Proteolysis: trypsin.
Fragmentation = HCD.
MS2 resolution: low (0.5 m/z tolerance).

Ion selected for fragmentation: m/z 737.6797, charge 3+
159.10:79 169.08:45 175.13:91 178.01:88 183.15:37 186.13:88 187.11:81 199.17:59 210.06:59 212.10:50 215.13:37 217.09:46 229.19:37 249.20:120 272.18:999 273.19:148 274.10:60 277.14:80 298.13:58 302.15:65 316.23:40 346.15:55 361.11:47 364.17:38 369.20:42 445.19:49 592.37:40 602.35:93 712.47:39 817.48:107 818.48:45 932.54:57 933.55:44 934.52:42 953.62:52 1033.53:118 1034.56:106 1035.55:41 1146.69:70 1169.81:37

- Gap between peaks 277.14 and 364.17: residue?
  With a residue mass of 87.03, serine (S) matches the gap of 87.03.

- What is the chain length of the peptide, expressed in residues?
  It has 19 residues.

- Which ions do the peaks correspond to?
  y1 175.13; a2 249.20; y2 272.18; b2 277.14; b3-H2O 346.15; b3 364.17; y3-H2O 369.20; b4-H2O 445.19; b5 592.37; y5 602.35; y6-H2O 712.47; y7 817.48; y7 M+1 818.48; y8 932.54; y9 1033.53; y10 1146.69

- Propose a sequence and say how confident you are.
    FESVELSC(cam)IITDSQTNDPR - confident, 99%

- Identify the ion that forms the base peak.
  m/z 272.18 = y2; the last 2 residues (PR), charge 1+.

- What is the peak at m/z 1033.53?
  m/z 1033.53 corresponds to y9, i.e. the last 9 residues (TDSQTNDPR), charge 1+.